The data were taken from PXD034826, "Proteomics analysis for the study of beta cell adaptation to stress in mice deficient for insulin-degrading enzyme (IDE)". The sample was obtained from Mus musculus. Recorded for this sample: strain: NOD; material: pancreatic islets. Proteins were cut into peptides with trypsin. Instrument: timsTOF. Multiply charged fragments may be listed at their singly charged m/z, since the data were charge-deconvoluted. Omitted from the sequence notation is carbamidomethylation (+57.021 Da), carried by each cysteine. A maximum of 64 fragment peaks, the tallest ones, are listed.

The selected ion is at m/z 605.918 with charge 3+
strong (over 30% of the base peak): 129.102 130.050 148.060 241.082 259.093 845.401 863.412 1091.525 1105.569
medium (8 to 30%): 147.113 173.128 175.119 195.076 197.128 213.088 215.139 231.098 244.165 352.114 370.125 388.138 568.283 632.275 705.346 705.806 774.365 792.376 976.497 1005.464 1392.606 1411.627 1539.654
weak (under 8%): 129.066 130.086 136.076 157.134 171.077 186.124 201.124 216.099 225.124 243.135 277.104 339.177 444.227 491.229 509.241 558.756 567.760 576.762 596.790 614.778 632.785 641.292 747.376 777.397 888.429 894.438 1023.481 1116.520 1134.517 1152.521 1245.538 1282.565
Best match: ELEHKQEEEEEEEE (0.99)
Chemical formula: C73H110N18O36
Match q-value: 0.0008
Taxon: Mus musculus
Measured neutral mass: 1814.732 Da
Explained peaks:
| m/z | ion |
|---|---|
| 148.06 | y1 |
| 259.09 | y2-H2O |
| 130.05 | y1-H2O |
| 215.14 | a2 |
| 1005.46 | b8-H2O |
| 388.14 | y3-H2O |
| 1392.61 | b11-H2O |
| 632.28 | b10-H2O²⁺ |
| 705.81 | b11²⁺ |
| 1539.65 | b12 |
| 277.10 | y2 |
| 225.12 | b2-H2O |
| 1023.48 | b8 |
| 1134.52 | b9-H2O |
| 641.29 | b10²⁺ |
| 747.38 | b6-H2O |
| 243.14 | b2 |
| 1152.52 | b9 |
| 491.23 | b4-H2O |
| 576.76 | b9²⁺ |
| 567.76 | b9-H2O²⁺ |
| 894.44 | b7 |
| 509.24 | b4 |